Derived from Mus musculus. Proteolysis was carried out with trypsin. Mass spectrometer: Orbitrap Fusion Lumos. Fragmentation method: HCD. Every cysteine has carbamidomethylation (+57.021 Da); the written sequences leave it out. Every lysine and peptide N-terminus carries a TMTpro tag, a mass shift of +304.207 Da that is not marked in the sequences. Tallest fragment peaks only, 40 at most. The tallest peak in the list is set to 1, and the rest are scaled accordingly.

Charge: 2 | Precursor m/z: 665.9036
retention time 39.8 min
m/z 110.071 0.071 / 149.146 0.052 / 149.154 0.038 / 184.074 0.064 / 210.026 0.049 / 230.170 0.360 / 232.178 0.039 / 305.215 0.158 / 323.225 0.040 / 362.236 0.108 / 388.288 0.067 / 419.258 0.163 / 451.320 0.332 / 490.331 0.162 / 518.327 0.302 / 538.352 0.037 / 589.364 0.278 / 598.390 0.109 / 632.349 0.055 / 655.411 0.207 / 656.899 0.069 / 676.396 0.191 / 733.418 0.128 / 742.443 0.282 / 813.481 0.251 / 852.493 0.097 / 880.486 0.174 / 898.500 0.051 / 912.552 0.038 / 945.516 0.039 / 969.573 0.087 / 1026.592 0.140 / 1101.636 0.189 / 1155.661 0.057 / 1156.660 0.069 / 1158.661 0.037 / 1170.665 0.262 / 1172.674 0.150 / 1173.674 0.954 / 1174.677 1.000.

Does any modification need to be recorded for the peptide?
No, there is none to report.

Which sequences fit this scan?
GGVASGFK
Est. probability: 0.99

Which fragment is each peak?
451.320 -> y1 | 598.390 -> y2 | 655.411 -> y3 | 742.443 -> y4 | 813.481 -> y5 | 912.552 -> y6 | 969.573 -> y7 | 362.236 -> b1 | 419.258 -> b2 | 518.327 -> b3 | 589.364 -> b4 | 676.396 -> b5 | 733.418 -> b6 | 880.486 -> b7 | 490.331 -> a3 | 852.493 -> a7 | 656.899 -> precursor-H2O^2+ | 305.215 -> cleaved tag

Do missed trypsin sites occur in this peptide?
Count: 0.

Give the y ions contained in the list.
y1, y2, y3, y4, y5, y6 and y7.

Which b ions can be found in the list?
b1, b2, b3, b4, b5, b6 and b7.